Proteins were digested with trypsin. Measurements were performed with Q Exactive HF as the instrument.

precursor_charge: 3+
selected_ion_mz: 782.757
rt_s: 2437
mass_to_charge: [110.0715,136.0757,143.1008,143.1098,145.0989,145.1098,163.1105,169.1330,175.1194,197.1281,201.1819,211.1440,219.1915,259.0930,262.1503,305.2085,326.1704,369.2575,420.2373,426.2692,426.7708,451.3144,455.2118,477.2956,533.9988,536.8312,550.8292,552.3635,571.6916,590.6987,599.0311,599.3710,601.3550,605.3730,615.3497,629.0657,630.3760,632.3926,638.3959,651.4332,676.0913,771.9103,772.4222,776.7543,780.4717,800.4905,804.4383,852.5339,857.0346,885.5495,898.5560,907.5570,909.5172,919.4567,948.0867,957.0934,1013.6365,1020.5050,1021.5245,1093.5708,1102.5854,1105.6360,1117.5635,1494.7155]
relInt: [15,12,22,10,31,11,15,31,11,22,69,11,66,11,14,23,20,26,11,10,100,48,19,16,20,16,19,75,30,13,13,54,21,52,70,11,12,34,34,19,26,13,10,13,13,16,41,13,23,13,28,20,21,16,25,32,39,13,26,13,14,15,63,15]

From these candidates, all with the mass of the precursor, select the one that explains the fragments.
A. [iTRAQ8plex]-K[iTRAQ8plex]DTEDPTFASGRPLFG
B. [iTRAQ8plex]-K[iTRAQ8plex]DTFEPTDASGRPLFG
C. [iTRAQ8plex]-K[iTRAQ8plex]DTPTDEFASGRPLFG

B fits best. Matched fragment ions of the b and y series: 7 for A, 12 for B and 7 for C.

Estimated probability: 0.99
Assignments:
  305.2085 tag ion
  369.2575 b1++
  426.7708 b2++
  477.2956 b3++
  550.8292 b4++
  615.3497 b5++
  771.9103 b8++
  776.7543 precursor-H2O+++
  804.4383 y8
  852.5339 b2
  919.4567 y9
  1020.5050 y10
  1117.5635 y11
  1494.7155 y14